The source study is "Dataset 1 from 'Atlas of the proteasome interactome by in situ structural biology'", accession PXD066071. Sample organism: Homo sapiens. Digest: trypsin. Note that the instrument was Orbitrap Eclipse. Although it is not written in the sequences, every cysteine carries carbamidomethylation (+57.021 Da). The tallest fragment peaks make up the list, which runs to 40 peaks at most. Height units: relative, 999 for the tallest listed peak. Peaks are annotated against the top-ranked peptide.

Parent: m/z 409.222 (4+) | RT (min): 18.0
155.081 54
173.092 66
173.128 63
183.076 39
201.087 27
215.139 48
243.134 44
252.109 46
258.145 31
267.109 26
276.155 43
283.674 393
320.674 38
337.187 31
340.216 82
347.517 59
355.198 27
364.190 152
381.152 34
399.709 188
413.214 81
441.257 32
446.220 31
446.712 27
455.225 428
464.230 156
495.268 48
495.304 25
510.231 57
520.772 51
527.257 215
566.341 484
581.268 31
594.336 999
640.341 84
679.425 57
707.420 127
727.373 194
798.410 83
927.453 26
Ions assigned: 276.155 = y2, 413.214 = y3, 527.257 = y4, 640.341 = y5, 320.674 = y5++, 727.373 = y6, 364.190 = y6++, 798.410 = y7, 399.709 = y7++, 927.453 = y8, 464.230 = y8++, 520.772 = y9++, 347.517 = y9+++, 495.268 = b5, 594.336 = b6, 707.420 = b7, 258.145 = y2-H2O, 510.231 = y4-NH3, 455.225 = y8-H2O++, 566.341 = a6, 679.425 = a7, 173.092 = internal EA-CO, 183.076 = internal EA-H2O, 201.087 = internal EA, 215.139 = internal IE-CO, 243.134 = internal IE, 252.109 = internal NH, 267.109 = internal HE, 381.152 = internal NHE
Sequences that fit:
1. AIRD(-18.01)GVIEASINHEK (prob. 0.85)
2. none of these (prob. 0.15)
Molecular formula: C70H116N22O23; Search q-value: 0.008; Protein's organism: Homo sapiens; Neutral mass: 1632.859 Da